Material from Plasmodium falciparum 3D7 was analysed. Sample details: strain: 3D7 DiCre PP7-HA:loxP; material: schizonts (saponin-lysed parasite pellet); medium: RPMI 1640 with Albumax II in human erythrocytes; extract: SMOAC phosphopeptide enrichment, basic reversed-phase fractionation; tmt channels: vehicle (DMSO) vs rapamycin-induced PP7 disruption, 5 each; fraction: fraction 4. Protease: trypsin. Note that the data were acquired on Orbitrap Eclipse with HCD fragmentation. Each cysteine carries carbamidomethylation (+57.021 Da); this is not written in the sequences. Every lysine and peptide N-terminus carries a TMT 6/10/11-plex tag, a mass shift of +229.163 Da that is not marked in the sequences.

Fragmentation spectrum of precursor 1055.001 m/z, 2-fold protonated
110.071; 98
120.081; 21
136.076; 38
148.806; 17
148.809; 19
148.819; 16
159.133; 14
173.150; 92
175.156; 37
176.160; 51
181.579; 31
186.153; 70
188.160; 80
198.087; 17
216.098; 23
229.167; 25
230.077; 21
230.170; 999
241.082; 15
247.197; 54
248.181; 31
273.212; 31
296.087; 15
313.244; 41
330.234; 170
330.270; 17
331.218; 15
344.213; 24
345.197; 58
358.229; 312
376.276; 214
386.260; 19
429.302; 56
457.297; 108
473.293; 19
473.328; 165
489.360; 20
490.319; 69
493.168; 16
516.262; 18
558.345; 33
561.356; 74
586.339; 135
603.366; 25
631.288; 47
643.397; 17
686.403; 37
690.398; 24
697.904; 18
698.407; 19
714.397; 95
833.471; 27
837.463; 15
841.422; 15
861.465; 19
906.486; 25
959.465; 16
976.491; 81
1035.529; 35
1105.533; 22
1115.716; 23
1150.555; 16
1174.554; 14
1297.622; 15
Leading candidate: QVEQFDES(ph)FEANK
Conf.: 99%
Modified residues: phosphorylation on S8
Monoisotopic mass: 2107.9869 Da
Matched intensity: 66%
Backbone bonds with an ion: 12 of 12
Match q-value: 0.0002
Protein: Uncharacterized protein PF3D7_1446700 (PF14_0444, Q8IL06)
Neutral mass: 2107.987 Da
Residues whose order the peaks leave open: none
Annotation: 120.081 immonium F, 230.170 whole tag, 330.234 a(1), 358.229 b(1), 376.276 y(1), 429.302 a(2), 457.297 b(2), 473.293 y(2)-NH3, 490.319 y(2), 558.345 a(3), 561.356 y(3), 586.339 b(3), 686.403 a(4), 690.398 y(4), 714.397 b(4), 833.471 a(5), 837.463 y(5), 861.465 b(5), 906.486 y(6)-H3PO4, 959.465 b(6)-NH3, 976.491 b(6), 1035.529 y(7)-H3PO4, 1105.533 b(7), 1150.555 y(8)-H3PO4, 1174.554 b(8)-H3PO4, 1297.622 y(9)-H3PO4